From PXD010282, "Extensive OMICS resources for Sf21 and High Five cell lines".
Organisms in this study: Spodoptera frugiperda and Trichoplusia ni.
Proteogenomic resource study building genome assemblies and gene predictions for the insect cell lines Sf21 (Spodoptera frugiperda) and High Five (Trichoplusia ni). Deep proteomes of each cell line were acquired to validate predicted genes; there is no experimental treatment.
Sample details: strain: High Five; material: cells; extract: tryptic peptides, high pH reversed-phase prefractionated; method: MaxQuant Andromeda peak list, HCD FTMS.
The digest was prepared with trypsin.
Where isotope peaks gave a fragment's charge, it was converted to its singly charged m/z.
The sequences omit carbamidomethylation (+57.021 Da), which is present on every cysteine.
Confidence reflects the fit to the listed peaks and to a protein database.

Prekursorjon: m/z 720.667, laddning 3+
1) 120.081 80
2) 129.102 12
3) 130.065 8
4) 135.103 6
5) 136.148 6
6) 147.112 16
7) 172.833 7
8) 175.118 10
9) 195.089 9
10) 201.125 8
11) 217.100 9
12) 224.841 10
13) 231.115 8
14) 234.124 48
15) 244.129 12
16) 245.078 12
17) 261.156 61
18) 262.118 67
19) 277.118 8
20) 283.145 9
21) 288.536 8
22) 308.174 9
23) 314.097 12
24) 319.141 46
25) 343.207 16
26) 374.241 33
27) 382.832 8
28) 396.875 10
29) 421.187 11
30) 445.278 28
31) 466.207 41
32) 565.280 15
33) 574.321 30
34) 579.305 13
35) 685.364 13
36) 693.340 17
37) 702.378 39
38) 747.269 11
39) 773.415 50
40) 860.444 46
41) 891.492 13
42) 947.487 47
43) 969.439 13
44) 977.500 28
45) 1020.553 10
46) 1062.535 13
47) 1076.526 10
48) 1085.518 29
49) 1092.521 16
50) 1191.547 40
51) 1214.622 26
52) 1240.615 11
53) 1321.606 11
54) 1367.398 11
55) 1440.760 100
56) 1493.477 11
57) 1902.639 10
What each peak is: y1 147.112 | y2 261.156 | y3 374.241 | y4 445.278 | y5 574.321 | y6 702.378 | y7 773.415 | y8 860.444 | y9 947.487 | y10 1076.526 | y11 1191.547 | b2 262.118 | b3 319.141 | b4 466.207 | b5 565.280 | b6 693.340 | b8 969.439 | y1-18 129.102 | y2-17 244.129 | y6-17 685.364 | a2 234.124 | int ED 245.078 | int FE 277.118 | imm(F) 120.081
Matches:
1. NFGFVQFEDESSAQEAINK, 99%
Modified residues: none | Molecular formula: C95H138N24O34 | Share of listed intensity explained: 62% | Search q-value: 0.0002 | Source protein: Nuclear receptor coactivator 5 (LOC113501070, A0A7E5WCI1) | Precursor neutral mass: 2158.979 Da | Stretches of unproven order: N1-F2, F7-E8